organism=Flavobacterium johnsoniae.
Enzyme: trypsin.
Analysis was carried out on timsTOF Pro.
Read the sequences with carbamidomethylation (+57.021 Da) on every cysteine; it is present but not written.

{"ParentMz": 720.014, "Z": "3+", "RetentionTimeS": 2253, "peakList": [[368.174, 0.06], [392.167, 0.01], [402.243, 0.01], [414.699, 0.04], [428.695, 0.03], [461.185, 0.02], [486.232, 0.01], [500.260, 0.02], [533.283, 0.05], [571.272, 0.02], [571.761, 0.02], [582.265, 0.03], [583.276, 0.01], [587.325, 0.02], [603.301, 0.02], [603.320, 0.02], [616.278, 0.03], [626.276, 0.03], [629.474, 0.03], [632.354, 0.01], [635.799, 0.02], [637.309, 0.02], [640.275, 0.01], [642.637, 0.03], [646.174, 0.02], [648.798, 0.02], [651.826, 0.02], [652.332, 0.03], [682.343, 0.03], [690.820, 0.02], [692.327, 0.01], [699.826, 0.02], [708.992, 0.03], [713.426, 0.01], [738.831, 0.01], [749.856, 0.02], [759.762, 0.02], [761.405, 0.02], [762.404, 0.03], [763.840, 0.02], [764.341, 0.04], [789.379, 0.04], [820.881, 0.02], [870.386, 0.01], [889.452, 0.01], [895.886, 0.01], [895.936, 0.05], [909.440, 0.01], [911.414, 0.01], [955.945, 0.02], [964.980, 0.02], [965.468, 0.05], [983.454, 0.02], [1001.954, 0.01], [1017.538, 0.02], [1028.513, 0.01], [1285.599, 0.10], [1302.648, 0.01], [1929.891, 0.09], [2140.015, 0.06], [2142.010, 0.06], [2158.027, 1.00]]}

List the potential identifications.
1. MVHVDHHLGDQQEVMLNR | confident

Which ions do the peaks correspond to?
y3	402.243
y4	533.283
y5	632.354
y6	761.405
y7	889.452
y11	1302.648
y11 2+	651.826
y15 2+	895.936
b3	368.174
b5	582.265
b7 2+	428.695
b10 2+	571.272
b13 2+	763.840
y8-H2O 2+	500.260
y11-NH3	1285.599
y16-NH3 2+	955.945
b11-H2O 2+	626.276
b12-NH3 2+	690.820
b15-NH3 2+	870.386
b17-H2O 2+	983.454
prec	2158.027
y11 2+ M+1	652.332

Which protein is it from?
Tellurite resistance protein TerB (SAMN05444388_11152, A0A1M5TAX4), residues 85 to 102.

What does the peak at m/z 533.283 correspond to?
Assignment for m/z 533.283: y4, i.e. the last 4 residues (MLNR), charge 1+.